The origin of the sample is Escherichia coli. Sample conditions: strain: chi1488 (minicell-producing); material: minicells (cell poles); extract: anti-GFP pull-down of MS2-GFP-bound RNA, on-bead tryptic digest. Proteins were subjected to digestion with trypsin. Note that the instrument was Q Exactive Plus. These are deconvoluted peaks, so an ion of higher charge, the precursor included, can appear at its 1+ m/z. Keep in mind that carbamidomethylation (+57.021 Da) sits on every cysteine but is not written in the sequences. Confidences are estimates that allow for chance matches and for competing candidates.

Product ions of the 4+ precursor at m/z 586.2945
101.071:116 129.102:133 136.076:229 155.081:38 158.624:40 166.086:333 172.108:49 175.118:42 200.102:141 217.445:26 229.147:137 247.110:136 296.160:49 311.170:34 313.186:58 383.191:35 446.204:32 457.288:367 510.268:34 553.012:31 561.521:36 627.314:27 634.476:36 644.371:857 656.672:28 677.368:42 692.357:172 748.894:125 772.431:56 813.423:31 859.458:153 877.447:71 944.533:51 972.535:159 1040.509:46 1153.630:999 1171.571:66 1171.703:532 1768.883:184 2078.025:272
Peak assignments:
101.071	immonium Q
136.076	immonium Y
172.108	y3-NH3 2+
175.118	y1
229.147	y4 2+
247.110	b2
311.170	b3-CH4SO
446.204	b4
457.288	y4
510.268	b5-CH4SO
561.521	y20 4+
656.672	y18 3+
677.368	y6
692.357	y12 2+
748.894	y13 2+
877.447	y8
1040.509	y9
1171.571	precursor 2+
1768.883	y16
2078.025	y19-H2O
Assignment: VM[+15.9949]QAQGSQLTNKYAEGYPGKR (near certain)
Modifications: oxidation on M2
Chemical formula: C100H160N30O33S
Mass error: +0.2 ppm
Intensity explained: 37%
Bonds covered: 12 of 20
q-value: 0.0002
Protein match: Serine hydroxymethyltransferase (glyA, Q8XA55)
Residues the ladder does not order: G6-Q8, T10-K12, A14-E15, G16-Y17, P18-K20